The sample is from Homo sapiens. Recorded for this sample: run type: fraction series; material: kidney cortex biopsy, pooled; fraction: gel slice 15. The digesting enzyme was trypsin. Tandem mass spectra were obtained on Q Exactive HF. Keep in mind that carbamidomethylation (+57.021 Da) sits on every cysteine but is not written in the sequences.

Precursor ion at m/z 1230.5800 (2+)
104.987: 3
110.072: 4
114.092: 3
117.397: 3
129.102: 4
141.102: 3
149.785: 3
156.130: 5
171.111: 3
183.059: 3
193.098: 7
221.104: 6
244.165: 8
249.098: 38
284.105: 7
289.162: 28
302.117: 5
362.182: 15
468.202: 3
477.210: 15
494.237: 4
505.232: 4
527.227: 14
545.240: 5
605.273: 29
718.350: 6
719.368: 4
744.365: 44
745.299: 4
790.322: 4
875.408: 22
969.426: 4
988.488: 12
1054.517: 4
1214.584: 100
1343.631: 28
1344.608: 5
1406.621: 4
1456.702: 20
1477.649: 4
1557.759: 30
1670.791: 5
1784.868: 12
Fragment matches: a1 (114.092), b2-18 (284.105), y2 (289.162), b2 (302.117), y4 (505.232), b4-18 (527.227), b4 (545.240), y7 (744.365), b6 (790.322), y8 (875.408), y9 (988.488), y11 (1214.584), b11 (1343.631), y13 (1456.702), y14 (1557.759)
Candidate peptides:
- [Acetyl]-VCKDMNLTLEPEIMPAATDNR - 0.85
- none of these - 0.15
Modified residues: acetylation on the N-terminus
Molecular formula: C102H170N28O36S3
Calculated mass: 2459.1495 Da
Precursor mass error: -1.6 ppm
Share of listed intensity explained: 61%
Backbone bonds with an ion: 12 of 20
Source protein: Aminoacylase-1 (ACY1, Q03154)
Protein positions: 330-350
Neutral mass: 2459.145 Da
Residues whose order the peaks leave open: V1-C2, K3-D4, M5-N6, L9-E10, P15-A17, T18-D19, N20-R21